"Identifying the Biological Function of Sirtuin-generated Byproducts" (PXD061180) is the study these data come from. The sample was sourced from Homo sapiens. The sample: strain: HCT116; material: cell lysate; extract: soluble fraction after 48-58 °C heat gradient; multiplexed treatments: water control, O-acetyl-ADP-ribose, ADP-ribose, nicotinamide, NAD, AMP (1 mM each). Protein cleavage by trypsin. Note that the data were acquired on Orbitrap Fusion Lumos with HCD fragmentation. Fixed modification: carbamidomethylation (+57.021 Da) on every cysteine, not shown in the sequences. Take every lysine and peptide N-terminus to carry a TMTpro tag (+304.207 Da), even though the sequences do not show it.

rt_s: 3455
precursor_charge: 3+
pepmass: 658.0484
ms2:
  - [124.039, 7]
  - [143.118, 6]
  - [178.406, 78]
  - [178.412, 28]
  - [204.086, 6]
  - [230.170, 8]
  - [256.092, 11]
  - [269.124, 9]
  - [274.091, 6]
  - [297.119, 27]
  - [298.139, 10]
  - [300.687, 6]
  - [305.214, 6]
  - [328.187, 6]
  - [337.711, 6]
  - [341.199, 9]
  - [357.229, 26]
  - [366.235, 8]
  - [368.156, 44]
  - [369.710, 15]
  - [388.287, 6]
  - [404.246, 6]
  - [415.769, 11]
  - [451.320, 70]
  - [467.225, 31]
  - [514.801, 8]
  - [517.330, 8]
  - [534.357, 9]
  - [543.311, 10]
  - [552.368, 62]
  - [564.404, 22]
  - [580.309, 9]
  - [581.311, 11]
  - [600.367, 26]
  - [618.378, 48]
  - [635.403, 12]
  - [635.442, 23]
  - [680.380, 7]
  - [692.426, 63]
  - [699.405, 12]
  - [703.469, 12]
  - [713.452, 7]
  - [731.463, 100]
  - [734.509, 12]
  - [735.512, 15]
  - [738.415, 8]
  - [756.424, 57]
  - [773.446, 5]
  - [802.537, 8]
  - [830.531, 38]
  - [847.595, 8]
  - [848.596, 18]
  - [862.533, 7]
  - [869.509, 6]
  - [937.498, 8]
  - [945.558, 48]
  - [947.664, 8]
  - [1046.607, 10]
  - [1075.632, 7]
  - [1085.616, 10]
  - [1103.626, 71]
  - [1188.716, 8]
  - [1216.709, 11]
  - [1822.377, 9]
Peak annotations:
* 731.463 = b4
* 1103.626 = b8
* 451.320 = y1
* 692.426 = y4-CH4SO
* 552.368 = y2
* 756.424 = y4
* 945.558 = b6
* 618.378 = b3
* 830.531 = b5
* 600.367 = b3-H2O
* 369.710 = y4-H2O(2+)
* 635.403 = y3-CH4SO
* 703.469 = a4
* 699.405 = y3
* 1216.709 = b9
* 1046.607 = b7
* 1085.616 = b8-H2O
* 534.357 = y2-H2O
* 341.199 = y3-H2O(2+)
* 738.415 = y4-H2O
* 1188.716 = a9
* 802.537 = a5
* 1075.632 = a8
* 713.452 = b4-H2O
* 862.533 = y6-CH4SO
* 305.214 = intact tag
* 869.509 = y5
* 328.187 = internal LVD
Top candidate: T(fo)LALVDTGIGM(ox)TK
Estimated confidence: highly likely
Molecular formula: C74[13C]14H152N16[15N]4O27S
Monoisotopic mass: 1971.1208 Da
Error: +1.3 ppm
Matched intensity: 59%
Source protein: Putative heat shock protein HSP 90-beta-3 (HSP90AB3P, Q58FF7)
Protein's organism: Homo sapiens
Precursor neutral mass: 1971.123 Da